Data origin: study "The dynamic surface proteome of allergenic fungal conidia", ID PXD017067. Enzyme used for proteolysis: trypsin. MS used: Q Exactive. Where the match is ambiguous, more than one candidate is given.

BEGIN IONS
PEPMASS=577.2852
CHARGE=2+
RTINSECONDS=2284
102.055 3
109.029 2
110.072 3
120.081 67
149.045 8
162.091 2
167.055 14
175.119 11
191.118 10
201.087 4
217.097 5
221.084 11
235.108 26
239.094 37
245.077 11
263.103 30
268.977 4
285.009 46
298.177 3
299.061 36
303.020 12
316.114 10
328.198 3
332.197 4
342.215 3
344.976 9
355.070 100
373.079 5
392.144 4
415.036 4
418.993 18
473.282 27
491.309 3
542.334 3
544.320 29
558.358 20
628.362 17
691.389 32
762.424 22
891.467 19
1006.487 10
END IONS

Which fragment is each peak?
175.119: y1 +R
473.282: y5
544.320: y6 +A
691.389: y7 +F
762.424: y8 +A
891.467: y9 +E
1006.487: y10 +D
263.103: b2 +FD
392.144: b3 +E
328.198: y3-NH3
235.108: a2
201.087: EA internal
245.077: DE internal
316.114: DEA internal
102.055: imm E
120.081: imm F

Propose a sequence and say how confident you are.
FDEAFAGAGLR [secure]

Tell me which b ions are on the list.
b2 and b3.

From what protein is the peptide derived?
PLC-like phosphodiesterase (AFUA_1G05270, Q4WJP4, Aspergillus fumigatus), residues 144 to 154.

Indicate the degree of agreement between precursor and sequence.
The m/z should be 577.2855 in theory, so the error is -0.5 ppm.